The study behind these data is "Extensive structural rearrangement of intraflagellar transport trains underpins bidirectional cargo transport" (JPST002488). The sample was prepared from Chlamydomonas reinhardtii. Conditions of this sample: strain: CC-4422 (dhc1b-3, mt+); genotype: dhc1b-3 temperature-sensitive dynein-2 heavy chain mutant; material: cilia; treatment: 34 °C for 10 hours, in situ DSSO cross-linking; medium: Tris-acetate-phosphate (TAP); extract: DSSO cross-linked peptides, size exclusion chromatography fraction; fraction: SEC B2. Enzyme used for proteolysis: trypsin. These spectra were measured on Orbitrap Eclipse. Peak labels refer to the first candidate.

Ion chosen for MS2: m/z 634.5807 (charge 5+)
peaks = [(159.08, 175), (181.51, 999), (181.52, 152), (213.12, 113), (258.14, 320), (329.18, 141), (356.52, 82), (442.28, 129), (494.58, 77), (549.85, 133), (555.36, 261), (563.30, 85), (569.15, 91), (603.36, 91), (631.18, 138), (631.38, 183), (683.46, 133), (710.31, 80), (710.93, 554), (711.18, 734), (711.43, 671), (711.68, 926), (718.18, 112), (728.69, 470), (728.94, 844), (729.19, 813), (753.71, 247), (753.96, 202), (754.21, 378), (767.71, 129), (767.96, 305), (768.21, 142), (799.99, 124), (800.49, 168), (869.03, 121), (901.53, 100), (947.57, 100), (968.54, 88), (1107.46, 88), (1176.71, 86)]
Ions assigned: [(442.28, "y4"), (555.36, "y5 +L"), (683.46, "y6 +K"), (799.99, "y15++"), (947.57, "y27+++"), (159.08, "b2 +TG"), (258.14, "b3 +V"), (329.18, "b4 +A"), (631.18, "parent-NH3^5"), (631.38, "parent-NH3^5 iso1"), (800.49, "y15++ iso1")]
Rank 1: TGVAPVLRGVEIGLAHGFLLAGPFIKLGPLR
Confidence in the match: 0.60
Other candidates: n/a
Neutral mass: 3167.867 Da